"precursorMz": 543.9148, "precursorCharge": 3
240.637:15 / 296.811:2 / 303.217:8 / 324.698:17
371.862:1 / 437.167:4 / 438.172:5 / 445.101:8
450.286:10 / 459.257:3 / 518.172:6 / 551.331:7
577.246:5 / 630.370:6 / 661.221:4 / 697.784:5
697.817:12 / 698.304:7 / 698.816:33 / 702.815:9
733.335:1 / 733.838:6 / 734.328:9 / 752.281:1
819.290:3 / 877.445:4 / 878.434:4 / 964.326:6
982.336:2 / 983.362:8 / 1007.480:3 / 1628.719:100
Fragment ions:
y2: 303.217
y3: 450.286
y4: 551.331
y5++: 324.698
y7: 878.434
y8: 1007.480
y11++: 698.304
y12++: 733.838
b4: 437.167
b6: 752.281
b8: 982.336
y5-H2O: 630.370
b8-H2O: 964.326
Possible identities: {"YASDWEN[Deamidated]DPTFKR": "fair", "YASDWENDPTFKR selected as M+1": "speculative"}
Source protein: NADH:ubiquinone oxidoreductase subunit 8 (CHLRE_12g496750v5, Q6V9B1)
Position in protein: 52-64

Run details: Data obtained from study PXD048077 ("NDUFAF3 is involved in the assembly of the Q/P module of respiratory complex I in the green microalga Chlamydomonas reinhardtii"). The sample derives from Chlamydomonas reinhardtii. Protein digestion was performed with trypsin. Data acquired on Q Exactive.